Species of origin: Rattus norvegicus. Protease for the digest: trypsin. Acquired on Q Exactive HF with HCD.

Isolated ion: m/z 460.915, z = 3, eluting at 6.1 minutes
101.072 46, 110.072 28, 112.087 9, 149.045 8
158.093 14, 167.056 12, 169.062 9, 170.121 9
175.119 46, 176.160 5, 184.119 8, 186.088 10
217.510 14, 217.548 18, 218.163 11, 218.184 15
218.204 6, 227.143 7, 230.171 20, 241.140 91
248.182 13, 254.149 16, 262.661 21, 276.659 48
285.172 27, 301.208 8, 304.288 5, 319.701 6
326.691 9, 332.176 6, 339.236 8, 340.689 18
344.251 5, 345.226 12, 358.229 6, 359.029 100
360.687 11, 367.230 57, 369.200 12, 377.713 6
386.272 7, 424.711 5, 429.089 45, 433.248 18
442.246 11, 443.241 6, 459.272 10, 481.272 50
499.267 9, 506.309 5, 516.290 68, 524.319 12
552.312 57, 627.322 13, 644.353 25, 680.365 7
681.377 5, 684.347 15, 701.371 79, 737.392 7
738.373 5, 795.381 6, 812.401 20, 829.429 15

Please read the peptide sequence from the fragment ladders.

Precursor m/z 460.915 at 3+ works out to 1379.723 Da neutral mass.

y ladder, starting at 19.018 for water plus a proton, read from the C-terminus:
y1 175.119: +156.101 = R
y3 345.226: +170.107 = a gap (could be A + V, or G + L/I, in either order)
y4 459.272: +114.046 = N
y5 516.290: +57.018 = G
y6 644.353: +128.063 = Q
y7 701.371: +57.018 = G
y8 829.429: +128.058 = Q
Step from the last y ion to MH+: 551.30 = a gap, not read here

b ladder, read from the N-terminal end, beginning with a proton (1.007):
b1 367.230: +366.223 = H with the terminal +229.16
b2 481.272: +114.042 = N
b3 552.312: +71.040 = A
b4 680.365: +128.053 = Q
b5 737.392: +57.027 = G

Reading, N- to C-terminus: (+229.16)-HNAQGQGN[170.107]R (unresolved stretches are given as masses).

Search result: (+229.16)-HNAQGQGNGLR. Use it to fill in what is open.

170.107: GL, 170.106 by calculation
Its calculated mass is 1379.722 Da, and the precursor gives 1379.723.

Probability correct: 0.99
Fragment assignments: 241.14: b2^2+, 701.37: y7, 516.29: y5, 552.31: b3, 367.23: b1, 481.27: b2, 276.66: b3^2+, 101.07: Imm-Q, 175.12: y1, 110.07: Imm-H, 644.35: y6, 230.17: whole tag, 812.40: y8-NH3, 340.69: b4^2+, 684.35: y7-NH3, 829.43: y8, 158.09: y1-NH3, 627.32: y6-NH3, 345.23: y3, 369.20: b5^2+, 524.32: a3, 442.25: y4-NH3, 360.69: b5-NH3^2+, 186.09: internal-NA, 459.27: y4, 499.27: y5-NH3, 112.09: Imm-R-NH3, 339.24: a1, 184.12: b1^2+, 737.39: b5, 680.37: b4, 332.18: b4-NH3^2+, 424.71: b6-NH3^2+